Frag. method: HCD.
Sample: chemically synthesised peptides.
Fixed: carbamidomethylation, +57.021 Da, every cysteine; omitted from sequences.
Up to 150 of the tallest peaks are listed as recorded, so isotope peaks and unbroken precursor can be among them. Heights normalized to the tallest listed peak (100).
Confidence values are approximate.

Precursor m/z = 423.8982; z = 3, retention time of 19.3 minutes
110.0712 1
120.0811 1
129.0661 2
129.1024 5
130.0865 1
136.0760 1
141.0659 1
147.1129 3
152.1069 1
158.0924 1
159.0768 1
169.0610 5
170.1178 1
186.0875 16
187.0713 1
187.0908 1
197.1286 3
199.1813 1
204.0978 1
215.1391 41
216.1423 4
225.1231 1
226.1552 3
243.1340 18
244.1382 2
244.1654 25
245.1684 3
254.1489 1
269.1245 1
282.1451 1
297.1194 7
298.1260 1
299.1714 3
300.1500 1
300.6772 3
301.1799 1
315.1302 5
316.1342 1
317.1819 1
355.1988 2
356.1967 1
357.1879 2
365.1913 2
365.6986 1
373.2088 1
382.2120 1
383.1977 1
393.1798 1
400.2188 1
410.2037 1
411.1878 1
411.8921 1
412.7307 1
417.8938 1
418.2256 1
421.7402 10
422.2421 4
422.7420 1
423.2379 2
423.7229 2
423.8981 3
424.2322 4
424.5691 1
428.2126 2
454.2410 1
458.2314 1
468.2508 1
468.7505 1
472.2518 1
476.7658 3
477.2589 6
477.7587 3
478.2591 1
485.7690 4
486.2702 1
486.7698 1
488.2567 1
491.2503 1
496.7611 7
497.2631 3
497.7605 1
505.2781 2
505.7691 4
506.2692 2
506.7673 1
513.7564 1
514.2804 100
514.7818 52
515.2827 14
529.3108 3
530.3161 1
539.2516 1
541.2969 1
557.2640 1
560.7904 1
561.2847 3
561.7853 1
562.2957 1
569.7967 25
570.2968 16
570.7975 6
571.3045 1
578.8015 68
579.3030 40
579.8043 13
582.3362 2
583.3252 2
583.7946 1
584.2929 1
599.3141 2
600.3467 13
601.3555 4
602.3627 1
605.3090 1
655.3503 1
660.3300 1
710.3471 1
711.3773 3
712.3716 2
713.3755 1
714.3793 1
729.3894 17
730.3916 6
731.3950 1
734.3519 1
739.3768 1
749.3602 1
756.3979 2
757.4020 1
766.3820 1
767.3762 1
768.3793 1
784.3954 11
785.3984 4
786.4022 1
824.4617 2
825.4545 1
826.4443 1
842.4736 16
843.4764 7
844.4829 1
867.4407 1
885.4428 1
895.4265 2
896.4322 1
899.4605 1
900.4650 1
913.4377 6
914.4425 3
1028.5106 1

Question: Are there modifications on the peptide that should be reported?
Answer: No, none to report.

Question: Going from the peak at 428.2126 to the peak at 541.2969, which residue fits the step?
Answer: Delta = 113.0843; match: leucine or isoleucine (L/I) (residue mass 113.0841).

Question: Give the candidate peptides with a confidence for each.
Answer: LEGQLEAREPK
Probability: 0.99

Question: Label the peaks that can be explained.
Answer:
m/z 129.1024: y(1)-H2O
m/z 130.0865: y(1)-NH3
m/z 147.1129: y(1)
m/z 158.0924: int. GQ-CO
m/z 159.0768: int. EG-CO
m/z 169.0610: int. EG-H2O
m/z 186.0875: int. GQ
m/z 187.0713: int. EG
m/z 187.0908: int. GQ 13C
m/z 215.1391: a(2)
m/z 216.1423: a(2) 13C
m/z 225.1231: b(2)-H2O
m/z 226.1552: y(2)-H2O
m/z 243.1340: b(2)
m/z 244.1382: b(2) 13C
m/z 244.1654: y(2)
m/z 245.1684: y(2) 13C
m/z 282.1451: b(3)-H2O
m/z 297.1194: int. EGQ-H2O
m/z 298.1260: int. EGQ-H2O 13C
m/z 299.1714: int. GQL
m/z 300.6772: y(5)++
m/z 301.1799: y(5)++ 13C
m/z 315.1302: int. EGQ
m/z 316.1342: int. EGQ 13C
m/z 355.1988: y(3)-H2O
m/z 356.1967: y(6)-H2O++
m/z 357.1879: int. EAR
m/z 373.2088: y(3)
m/z 400.2188: a(4)
m/z 410.2037: b(4)-H2O
m/z 411.1878: b(4)-NH3
m/z 412.7307: y(7)-H2O++
m/z 417.8938: precursor-H2O+++
m/z 418.2256: precursor-NH3+++
m/z 421.7402: y(7)++
m/z 422.2421: y(7)++ 13C
m/z 422.7420: y(7)++ 13C2
m/z 423.8981: precursor+++
m/z 424.2322: precursor+++ 13C
m/z 424.5691: precursor+++ 13C2
m/z 428.2126: b(4)
m/z 454.2410: int. AREP
m/z 476.7658: y(8)-H2O++
m/z 477.2589: y(8)-NH3++
m/z 477.7587: y(8)-NH3++ 13C
m/z 478.2591: y(8)-NH3++ 13C2
m/z 485.7690: y(8)++
m/z 486.2702: y(8)++ 13C
m/z 486.7698: y(8)++ 13C2
m/z 505.2781: y(9)-H2O++
m/z 505.7691: y(9)-NH3++
m/z 506.2692: y(9)-NH3++ 13C
m/z 506.7673: y(9)-NH3++ 13C2
m/z 514.2804: y(9)++
m/z 514.7818: y(9)++ 13C
m/z 515.2827: y(9)++ 13C2
m/z 529.3108: y(4)
m/z 530.3161: y(4) 13C
m/z 541.2969: b(5)
m/z 562.2957: b(10)++
m/z 569.7967: y(10)-H2O++
m/z 570.2968: y(10)-H2O++ 13C
m/z 570.7975: y(10)-H2O++ 13C2
m/z 571.3045: y(10)-H2O++ 13C3
m/z 578.8015: y(10)++
m/z 579.3030: y(10)++ 13C
m/z 579.8043: y(10)++ 13C2
m/z 582.3362: y(5)-H2O
m/z 583.3252: y(5)-NH3
m/z 600.3467: y(5)
m/z 601.3555: y(5) 13C
m/z 602.3627: y(5) 13C2
m/z 711.3773: y(6)-H2O
m/z 729.3894: y(6)
m/z 730.3916: y(6) 13C
m/z 731.3950: y(6) 13C2
m/z 824.4617: y(7)-H2O
m/z 825.4545: y(7)-NH3
m/z 842.4736: y(7)
m/z 843.4764: y(7) 13C
m/z 844.4829: y(7) 13C2

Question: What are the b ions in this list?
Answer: b2, b4, b5 and b10.

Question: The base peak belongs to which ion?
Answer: At m/z 514.2804: y(9)++, corresponding to the last 9 residues (GQLEAREPK), charge 2+.